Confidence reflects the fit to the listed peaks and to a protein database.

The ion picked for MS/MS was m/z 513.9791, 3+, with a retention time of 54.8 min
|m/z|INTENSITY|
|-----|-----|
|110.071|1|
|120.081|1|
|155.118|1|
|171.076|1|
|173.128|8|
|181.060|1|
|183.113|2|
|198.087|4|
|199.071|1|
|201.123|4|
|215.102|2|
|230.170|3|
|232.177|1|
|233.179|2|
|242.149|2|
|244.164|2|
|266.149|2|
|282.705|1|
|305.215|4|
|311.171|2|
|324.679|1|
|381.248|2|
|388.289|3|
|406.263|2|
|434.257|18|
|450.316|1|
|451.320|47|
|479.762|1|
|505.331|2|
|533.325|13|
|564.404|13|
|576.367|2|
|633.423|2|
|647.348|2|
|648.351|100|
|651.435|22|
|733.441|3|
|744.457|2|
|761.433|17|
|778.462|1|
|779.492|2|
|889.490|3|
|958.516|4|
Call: (+304.21)-EVDLQSLK(+304.21) (confidence 99%)
Molecular formula: C56[13C]14H120N12[15N]4O21
Share of listed intensity explained: 88%
Cleavages seen: 7 of 7
Protein match: KAT8 regulatory NSL complex subunit 1 (KANSL1, Q7Z3B3)
Location: 892-899
Species: Homo sapiens
Ions assigned:
mz,ion
648.351,b3
451.320,y1
651.435,y3
434.257,b1
761.433,b4
533.325,b2
564.404,y2
173.128,int SL-CO
305.215,cleaved tag
201.123,int SL
958.516,b6-H2O
733.441,a4
889.490,b5
381.248,y4-H2O²⁺
215.102,int VD
242.149,int LQ
406.263,a1
183.113,int SL-H2O
505.331,a2
633.423,y3-H2O
779.492,y4
282.705,y2²⁺

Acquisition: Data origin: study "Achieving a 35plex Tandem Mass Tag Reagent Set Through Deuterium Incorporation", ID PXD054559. Species sampled: Homo sapiens. Sample details: material: cells. Protease used: trypsin. Fragmentation was done with HCD.